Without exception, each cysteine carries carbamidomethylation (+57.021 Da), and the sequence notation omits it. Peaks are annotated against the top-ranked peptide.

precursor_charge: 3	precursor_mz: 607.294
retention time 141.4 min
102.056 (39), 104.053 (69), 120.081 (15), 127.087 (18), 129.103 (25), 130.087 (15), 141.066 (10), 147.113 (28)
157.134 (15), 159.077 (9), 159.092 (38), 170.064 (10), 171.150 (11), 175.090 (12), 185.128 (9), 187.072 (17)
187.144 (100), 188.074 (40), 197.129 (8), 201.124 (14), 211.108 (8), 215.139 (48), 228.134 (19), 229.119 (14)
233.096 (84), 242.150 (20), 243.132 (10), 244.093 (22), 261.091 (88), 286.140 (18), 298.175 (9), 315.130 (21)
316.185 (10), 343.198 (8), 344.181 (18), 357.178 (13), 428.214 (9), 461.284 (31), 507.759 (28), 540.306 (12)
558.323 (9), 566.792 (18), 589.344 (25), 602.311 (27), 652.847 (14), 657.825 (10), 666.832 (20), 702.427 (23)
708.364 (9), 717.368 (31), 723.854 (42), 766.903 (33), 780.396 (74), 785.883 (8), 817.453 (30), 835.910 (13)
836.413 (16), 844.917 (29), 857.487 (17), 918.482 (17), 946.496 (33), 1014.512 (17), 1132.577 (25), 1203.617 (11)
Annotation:
m/z 147.113: y1 +K
m/z 461.284: y4 +GRT
m/z 589.344: y5 +Q
m/z 702.427: y6 +L
m/z 817.453: y7 +D
m/z 946.496: y8 +E
m/z 1132.577: y9 +W
m/z 566.792: y9^2
m/z 1203.617: y10 +A
m/z 602.311: y10^2
m/z 666.832: y11^2 +E
m/z 723.854: y12^2 +N
m/z 780.396: y13^2 +L
m/z 844.917: y14^2 +E
m/z 261.091: b2 +ME
m/z 129.103: y1-H2O
m/z 130.087: y1-NH3
m/z 657.825: y11-H2O^2
m/z 835.910: y14-H2O^2
m/z 233.096: a2
m/z 201.124: int. DL-CO
m/z 215.139: int. EL-CO
m/z 228.134: int. LN
m/z 229.119: int. DL
m/z 242.150: int. LQ
m/z 243.132: int. EL
m/z 244.093: int. NE
m/z 315.130: int. NEA
m/z 357.178: int. ELN
m/z 428.214: int. LNEA
m/z 102.056: imm. E
m/z 104.053: imm. M
m/z 159.092: imm. W
m/z 836.413: y14-H2O^2 M+1
Proposed peptide: MELNEAWEDLQGRTK, near certain
PTMs: none; Molecular formula: C77H122N22O27S; Cleavages seen: 12 of 14; Source protein: Spectrin alpha chain, erythrocytic 1 (SPTA1, P02549); Residues: 1265-1279; Measured neutral mass: 1818.860 Da; Order not shown by the fragments: G12-T14

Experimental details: The origin of the sample is Homo sapiens. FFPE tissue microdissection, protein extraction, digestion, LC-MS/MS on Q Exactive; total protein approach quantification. Sample conditions: material: colorectal tissue, microdissected cells (FFPE); clinical group: adenoma. Enzyme used for proteolysis: trypsin. Method used for fragmentation: HCD.